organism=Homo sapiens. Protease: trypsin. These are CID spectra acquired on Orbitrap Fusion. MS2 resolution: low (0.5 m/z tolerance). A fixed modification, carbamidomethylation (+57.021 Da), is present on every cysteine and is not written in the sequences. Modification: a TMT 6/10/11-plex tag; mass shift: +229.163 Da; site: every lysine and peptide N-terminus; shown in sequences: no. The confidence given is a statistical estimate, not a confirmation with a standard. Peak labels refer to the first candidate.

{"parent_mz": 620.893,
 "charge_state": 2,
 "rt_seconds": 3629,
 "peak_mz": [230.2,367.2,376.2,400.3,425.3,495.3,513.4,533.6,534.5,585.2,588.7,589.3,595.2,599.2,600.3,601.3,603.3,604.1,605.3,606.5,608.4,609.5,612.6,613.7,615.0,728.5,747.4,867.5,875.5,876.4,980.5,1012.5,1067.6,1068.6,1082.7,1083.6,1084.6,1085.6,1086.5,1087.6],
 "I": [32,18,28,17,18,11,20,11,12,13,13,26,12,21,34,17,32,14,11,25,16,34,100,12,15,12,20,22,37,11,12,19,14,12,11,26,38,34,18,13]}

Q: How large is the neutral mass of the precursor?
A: Using (m/z − 1.00728) × 2, the mass is 1239.771 Da.

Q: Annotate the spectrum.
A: 600.3 (y3) | 376.2 (y1) | 513.4 (b3 or y2) | 601.3 (y3 M+1) | 400.3 (b2) | 728.5 (y4 or b5) | 495.3 (y2-H2O or b3-H2O)

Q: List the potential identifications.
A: AVLQSHK
Match confidence: highly likely
Other contenders: none in contention

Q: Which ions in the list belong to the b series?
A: b2.